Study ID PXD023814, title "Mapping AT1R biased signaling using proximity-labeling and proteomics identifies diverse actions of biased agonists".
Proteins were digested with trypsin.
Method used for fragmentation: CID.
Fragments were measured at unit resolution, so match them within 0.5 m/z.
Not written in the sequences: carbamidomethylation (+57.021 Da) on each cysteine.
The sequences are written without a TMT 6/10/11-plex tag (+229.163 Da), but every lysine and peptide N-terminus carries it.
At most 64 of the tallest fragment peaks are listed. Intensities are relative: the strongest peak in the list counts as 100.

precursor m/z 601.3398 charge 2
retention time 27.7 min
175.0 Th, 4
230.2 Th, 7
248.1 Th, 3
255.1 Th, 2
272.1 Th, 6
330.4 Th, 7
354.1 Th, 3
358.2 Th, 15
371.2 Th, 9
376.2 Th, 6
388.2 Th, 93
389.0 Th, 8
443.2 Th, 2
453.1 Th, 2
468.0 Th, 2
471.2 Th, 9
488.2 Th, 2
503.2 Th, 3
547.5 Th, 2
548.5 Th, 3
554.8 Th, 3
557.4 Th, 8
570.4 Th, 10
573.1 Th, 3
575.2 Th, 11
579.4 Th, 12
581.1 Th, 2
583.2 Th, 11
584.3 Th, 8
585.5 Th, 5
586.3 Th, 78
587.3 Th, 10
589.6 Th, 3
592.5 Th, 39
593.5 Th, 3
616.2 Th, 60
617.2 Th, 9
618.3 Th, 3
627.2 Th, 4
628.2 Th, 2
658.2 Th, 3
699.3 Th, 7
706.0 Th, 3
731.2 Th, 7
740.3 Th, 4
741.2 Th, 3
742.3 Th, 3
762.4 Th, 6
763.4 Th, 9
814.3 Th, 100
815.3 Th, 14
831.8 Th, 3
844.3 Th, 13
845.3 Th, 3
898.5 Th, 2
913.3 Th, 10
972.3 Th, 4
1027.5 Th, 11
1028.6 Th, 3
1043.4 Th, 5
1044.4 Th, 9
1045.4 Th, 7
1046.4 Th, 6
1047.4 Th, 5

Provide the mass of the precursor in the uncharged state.
From (m/z − 1.00728) × 2 we get 1200.665 Da.

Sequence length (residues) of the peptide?
Number of residues: 8.

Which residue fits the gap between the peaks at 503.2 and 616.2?
gap=113.0; residue=leucine or isoleucine (L/I); residue mass=113.1

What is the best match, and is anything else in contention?
  QIDLDVNR (99%)

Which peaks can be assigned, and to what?
175.0 -> y1+ | 388.2 -> y3+ | 503.2 -> y4+ | 616.2 -> y5+ | 731.2 -> y6+ | 844.3 -> y7+ | 358.2 -> b1+ | 471.2 -> b2+ | 586.3 -> b3+ | 699.3 -> b4+ | 814.3 -> b5+ | 913.3 -> b6+ | 1027.5 -> b7+ | 272.1 -> y2-NH3+ | 371.2 -> y3-NH3+ | 443.2 -> a2+ | 592.5 -> parent-H2O++ | 389.0 -> y3+ 13C | 587.3 -> b3+ 13C | 617.2 -> y5+ 13C | 815.3 -> b5+ 13C | 845.3 -> y7+ 13C | 1028.6 -> b7+ 13C